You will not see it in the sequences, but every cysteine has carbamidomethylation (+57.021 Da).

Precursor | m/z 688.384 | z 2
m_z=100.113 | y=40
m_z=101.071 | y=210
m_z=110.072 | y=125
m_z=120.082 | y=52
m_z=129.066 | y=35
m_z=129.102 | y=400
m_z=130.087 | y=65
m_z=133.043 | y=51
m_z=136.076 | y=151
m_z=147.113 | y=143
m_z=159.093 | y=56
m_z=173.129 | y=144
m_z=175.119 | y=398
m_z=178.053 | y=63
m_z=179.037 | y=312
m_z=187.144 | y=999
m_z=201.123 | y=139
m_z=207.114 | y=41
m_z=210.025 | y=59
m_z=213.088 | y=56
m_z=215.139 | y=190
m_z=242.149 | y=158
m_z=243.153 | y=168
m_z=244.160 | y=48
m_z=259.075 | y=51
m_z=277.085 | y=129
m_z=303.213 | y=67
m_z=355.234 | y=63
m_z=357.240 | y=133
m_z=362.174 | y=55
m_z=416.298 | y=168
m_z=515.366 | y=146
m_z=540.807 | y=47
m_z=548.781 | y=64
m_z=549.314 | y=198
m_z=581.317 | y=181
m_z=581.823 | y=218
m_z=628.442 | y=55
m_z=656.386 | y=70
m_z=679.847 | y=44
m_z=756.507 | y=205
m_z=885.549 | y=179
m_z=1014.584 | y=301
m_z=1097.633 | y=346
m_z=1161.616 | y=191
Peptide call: TIM(ox)EEQLVLKR
Chance of being right: 0.99
Lower-ranked matches: none
PTMs: oxidation on M3; Calculated monoisotopic mass: 1374.7541 Da; Intensity explained: 64%; Cleavages seen: 9 of 10; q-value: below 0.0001; Protein's organism: Homo sapiens
Assigned peaks:
101.07: imm Q
175.12: y1
187.14: a2
215.14: b2
242.15: internal QL
259.08: internal M(ox)E-H2O
277.09: internal M(ox)E
303.21: y2
362.17: b3
416.30: y3
515.37: y4
549.31: y9-CH4SO^2+
581.32: y9^2+
581.82: y9^2+ isotope
628.44: y5
656.39: p-CH4SO^2+
756.51: y6
885.55: y7
1014.58: y8
1097.63: y9-CH4SO
1161.62: y9

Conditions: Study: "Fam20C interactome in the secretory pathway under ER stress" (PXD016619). The material is from Homo sapiens. Sample details: strain: HepG2; material: cells; genotype: FLAG-tagged Fam20C overexpression; extract: anti-FLAG immunoprecipitation, in-gel digest. Proteins were cut into peptides with trypsin. Fragment spectra were generated by HCD and measured on Q Exactive.